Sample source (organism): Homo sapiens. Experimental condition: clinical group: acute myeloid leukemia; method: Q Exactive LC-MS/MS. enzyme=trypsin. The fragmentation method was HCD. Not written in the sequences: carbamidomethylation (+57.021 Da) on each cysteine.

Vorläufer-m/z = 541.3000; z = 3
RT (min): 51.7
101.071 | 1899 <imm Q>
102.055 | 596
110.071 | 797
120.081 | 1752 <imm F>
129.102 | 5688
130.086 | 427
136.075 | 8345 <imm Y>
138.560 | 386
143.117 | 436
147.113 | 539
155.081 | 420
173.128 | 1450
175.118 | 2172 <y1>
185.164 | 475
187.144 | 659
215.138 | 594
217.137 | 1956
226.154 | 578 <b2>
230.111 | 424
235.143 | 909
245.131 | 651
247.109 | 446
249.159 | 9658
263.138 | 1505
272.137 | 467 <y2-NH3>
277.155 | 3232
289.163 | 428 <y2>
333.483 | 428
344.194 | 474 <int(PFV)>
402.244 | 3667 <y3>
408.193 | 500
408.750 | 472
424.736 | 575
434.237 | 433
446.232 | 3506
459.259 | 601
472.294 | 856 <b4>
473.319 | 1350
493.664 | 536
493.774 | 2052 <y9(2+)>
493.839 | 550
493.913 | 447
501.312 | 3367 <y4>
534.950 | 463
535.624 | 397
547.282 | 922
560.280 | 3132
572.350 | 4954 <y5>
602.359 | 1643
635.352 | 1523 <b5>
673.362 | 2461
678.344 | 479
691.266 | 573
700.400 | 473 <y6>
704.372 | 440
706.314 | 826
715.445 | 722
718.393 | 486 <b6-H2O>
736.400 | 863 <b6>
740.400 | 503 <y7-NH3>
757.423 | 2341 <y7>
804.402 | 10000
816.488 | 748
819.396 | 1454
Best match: KPFVYTQGQAVLNR isolated at M+1, 90%
Formula: C74H117N21O20; Theoretical neutral mass: 1619.8784 Da; Share of listed intensity explained: 36%; Cleavages seen: 11 of 13; Protein's organism: Homo sapiens